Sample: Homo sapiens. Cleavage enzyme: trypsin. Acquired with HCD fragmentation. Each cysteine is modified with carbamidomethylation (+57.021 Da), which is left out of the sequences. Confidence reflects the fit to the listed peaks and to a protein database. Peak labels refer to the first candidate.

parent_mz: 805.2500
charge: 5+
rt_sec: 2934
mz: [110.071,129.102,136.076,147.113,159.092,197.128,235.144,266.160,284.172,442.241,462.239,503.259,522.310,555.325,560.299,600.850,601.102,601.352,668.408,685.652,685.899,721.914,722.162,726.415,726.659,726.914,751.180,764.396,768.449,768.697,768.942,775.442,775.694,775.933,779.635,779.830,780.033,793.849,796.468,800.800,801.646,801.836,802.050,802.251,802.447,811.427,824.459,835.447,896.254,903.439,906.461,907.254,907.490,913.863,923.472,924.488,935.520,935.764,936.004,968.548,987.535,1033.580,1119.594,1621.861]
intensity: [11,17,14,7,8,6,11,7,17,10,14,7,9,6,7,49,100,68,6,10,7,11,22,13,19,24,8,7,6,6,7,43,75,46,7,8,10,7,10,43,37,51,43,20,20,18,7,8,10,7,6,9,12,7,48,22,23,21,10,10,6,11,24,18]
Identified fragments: [(923.472, "y7"), (800.800, "b20³⁺"), (801.646, "prec-NH3⁵⁺"), (1119.594, "y9"), (1621.861, "y13"), (811.427, "y13²⁺"), (284.172, "y2"), (129.102, "y1-H2O"), (136.076, "Imm-Y"), (462.239, "y7²⁺"), (110.071, "Imm-H"), (1033.580, "b26³⁺"), (442.241, "b4"), (796.468, "b7"), (522.310, "b9-H2O²⁺"), (159.092, "Imm-W"), (560.299, "y9²⁺"), (913.863, "b23³⁺"), (266.160, "y2-H2O"), (147.113, "y1"), (503.259, "y8-NH3²⁺"), (824.459, "b14²⁺"), (668.408, "b6"), (555.325, "b5"), (987.535, "y24³⁺")]
Candidate sequences:
  RAVDLIQKHKSIEEIVRRLDPNKYPVPENWLHK at M+1 (confidence 90%)
Modified residues: none
Molecular formula: C182H294N54O49
Theoretical neutral mass: 4020.2174 Da
Explained intensity: 31%
Protein: Flap endonuclease 1 (FEN1, P39748)
Residues: 245-277
Species: Homo sapiens
Measured neutral mass: 4021.214 Da (M+1 peak)
Order not shown by the fragments: R1-D4, K8-H9, K10-E14, I15-D20, P21-K23, P25-V26, P27-L31